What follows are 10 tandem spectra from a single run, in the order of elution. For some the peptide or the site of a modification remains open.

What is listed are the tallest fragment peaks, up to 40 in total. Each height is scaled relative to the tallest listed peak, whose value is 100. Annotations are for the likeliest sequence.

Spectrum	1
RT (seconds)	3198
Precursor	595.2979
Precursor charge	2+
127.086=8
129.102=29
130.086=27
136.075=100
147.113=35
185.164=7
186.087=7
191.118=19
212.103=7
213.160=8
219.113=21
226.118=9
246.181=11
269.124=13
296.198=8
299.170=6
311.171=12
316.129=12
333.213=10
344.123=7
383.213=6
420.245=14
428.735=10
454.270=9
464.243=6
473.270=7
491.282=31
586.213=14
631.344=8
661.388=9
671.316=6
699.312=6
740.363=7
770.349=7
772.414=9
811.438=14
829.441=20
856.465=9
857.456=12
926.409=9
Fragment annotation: none made
Candidate: not identified

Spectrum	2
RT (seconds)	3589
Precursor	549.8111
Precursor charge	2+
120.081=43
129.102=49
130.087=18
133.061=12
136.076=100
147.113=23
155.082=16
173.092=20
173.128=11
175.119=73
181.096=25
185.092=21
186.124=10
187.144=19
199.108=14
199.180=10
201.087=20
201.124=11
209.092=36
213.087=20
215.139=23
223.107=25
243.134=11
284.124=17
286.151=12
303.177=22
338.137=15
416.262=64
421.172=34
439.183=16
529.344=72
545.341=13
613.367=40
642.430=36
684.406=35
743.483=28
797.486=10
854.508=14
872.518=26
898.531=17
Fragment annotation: 175.119 [y1], 199.108 [a2], 209.092 [b2-H2O], 286.151 [y2-NH3], 303.177 [y2], 338.137 [b3-H2O], 416.262 [y3], 439.183 [b4-H2O], 529.344 [y4], 642.430 [y5], 743.483 [y6], 854.508 [y7-H2O], 872.518 [y7]
Candidate: EPETLILQR
How sure: 99%
Cleavages seen: 7 of 8

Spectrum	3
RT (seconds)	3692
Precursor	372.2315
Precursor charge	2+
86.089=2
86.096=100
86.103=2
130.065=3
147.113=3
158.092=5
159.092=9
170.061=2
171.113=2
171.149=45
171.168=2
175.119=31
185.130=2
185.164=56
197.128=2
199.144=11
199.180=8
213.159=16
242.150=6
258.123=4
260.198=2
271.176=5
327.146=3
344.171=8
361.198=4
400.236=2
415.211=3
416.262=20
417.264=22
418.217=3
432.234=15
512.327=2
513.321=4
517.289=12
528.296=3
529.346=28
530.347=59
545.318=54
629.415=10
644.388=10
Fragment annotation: none made
Candidate: no reliable match

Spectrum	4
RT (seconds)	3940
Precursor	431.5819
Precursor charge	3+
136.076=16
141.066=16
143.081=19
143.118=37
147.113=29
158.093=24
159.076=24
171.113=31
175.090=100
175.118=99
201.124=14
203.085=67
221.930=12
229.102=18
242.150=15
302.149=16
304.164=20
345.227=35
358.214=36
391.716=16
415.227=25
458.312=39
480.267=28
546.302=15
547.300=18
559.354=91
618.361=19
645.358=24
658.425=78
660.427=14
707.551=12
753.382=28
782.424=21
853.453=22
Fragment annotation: 143.118 [a2], 158.093 [y1-NH3], 171.113 [b2], 175.118 [y1], 242.150 [internal-AGL], 304.164 [y2], 391.716 [y6^2], 645.358 [y5], 782.424 [y6], 853.453 [y7]
Candidate: VAGLVAHVIEER
How sure: 90%
Cleavages seen: 6 of 11

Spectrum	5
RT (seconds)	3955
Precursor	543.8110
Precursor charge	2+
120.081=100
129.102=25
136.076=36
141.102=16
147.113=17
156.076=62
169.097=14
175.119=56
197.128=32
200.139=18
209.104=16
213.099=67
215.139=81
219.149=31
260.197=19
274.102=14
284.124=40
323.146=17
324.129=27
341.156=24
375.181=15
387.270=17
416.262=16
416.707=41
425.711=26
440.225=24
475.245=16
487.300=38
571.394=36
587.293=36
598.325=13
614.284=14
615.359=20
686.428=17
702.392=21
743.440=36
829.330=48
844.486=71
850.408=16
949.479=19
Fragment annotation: 175.119 [y1], 215.139 [a2], 274.102 [internal-TGD], 387.270 [y3], 571.394 [y5], 686.428 [y6], 743.440 [y7], 844.486 [y8]
Candidate: EITGDAILVR
How sure: 98%
Cleavages seen: 6 of 9

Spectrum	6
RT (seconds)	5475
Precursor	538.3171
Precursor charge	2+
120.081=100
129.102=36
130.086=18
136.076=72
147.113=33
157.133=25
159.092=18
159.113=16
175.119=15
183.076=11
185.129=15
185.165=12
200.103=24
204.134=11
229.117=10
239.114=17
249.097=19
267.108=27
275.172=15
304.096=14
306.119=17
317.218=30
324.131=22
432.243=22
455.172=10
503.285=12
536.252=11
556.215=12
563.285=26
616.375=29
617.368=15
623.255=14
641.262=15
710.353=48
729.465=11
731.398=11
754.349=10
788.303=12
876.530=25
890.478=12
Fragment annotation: none made
Candidate: no peptide assigned

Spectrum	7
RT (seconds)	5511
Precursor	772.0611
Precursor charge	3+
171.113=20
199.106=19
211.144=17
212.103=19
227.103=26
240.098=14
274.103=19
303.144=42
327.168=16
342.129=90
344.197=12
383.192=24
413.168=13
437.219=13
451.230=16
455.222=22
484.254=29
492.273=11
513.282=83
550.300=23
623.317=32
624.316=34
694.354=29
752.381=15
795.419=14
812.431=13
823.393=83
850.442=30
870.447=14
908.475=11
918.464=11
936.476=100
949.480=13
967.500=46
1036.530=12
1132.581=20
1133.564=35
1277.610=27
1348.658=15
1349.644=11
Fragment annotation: none made
Candidate: unassigned
Part of the spectrum fits: SGEIVHAELPEDAPTQQPLFH [z=3] - 274.103 [b3], 303.144 [y2], 513.282 [y4], 623.317 [b6], 694.354 [b7], 823.393 [b8], 870.447 [y7], 936.476 [b9], 967.500 [y8]

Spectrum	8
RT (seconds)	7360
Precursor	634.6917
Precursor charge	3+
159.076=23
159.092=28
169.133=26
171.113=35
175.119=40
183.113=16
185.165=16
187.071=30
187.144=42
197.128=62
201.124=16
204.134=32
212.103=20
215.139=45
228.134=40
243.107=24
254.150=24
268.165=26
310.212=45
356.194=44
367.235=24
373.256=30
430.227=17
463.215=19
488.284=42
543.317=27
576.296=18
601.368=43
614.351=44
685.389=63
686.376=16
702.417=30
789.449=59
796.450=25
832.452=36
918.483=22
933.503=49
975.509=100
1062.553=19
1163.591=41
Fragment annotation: 159.076 [internal-TG], 171.113 [internal-LG], 175.119 [y1], 183.113 [internal-SI-H2O], 187.071 [internal-GE], 187.144 [a2], 197.128 [b2-H2O], 201.124 [internal-SI], 215.139 [b2], 310.212 [b3-H2O], 373.256 [y3], 488.284 [y4], 601.368 [y5], 685.389 [y6-NH3], 702.417 [y6], 789.449 [y7], 796.450 [b9-H2O], 918.483 [y8], 975.509 [y9]
Candidate: ITILGATGSIGESTLDVVR
How sure: 99%
Cleavages seen: 9 of 18

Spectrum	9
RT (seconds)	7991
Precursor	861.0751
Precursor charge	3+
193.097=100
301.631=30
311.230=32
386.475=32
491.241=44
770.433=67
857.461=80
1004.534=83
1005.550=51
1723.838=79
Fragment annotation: 193.097 [a2], 770.433 [y7], 857.461 [y8], 1004.534 [y9], 1723.838 [y15]
Candidate: GYFPAGQHPDQMTFFSGPLWAAR
How sure: 60%

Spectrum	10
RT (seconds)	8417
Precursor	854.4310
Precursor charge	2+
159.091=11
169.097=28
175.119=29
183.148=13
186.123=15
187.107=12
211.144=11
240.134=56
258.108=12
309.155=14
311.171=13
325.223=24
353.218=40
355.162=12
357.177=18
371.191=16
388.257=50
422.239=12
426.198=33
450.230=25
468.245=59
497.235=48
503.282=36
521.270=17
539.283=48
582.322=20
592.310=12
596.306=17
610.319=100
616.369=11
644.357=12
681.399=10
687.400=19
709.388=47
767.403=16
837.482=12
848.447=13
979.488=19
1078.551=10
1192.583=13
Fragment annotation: 159.091 [immonium W], 175.119 [y1], 187.107 [a2], 644.357 [y5], 848.447 [y7], 979.488 [y8], 1078.551 [y9], 1192.583 [y10]
Candidate: DVSTLNVMGFPVWSR
How sure: 85%
Cleavages seen: 6 of 14

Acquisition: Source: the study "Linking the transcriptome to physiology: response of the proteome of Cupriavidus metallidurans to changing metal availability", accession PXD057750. Organism of origin: Cupriavidus metallidurans CH34. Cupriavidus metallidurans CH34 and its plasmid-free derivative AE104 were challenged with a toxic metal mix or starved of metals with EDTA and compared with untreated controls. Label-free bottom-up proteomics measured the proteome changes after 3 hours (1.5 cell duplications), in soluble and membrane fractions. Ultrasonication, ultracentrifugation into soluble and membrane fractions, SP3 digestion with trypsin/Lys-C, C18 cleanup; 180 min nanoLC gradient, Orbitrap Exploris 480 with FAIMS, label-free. Recorded for this sample: medium: Tris-buffered mineral salt medium with sodium gluconate. Proteins were subjected to digestion with trypsin. Run on Orbitrap Exploris 480, fragmented with HCD.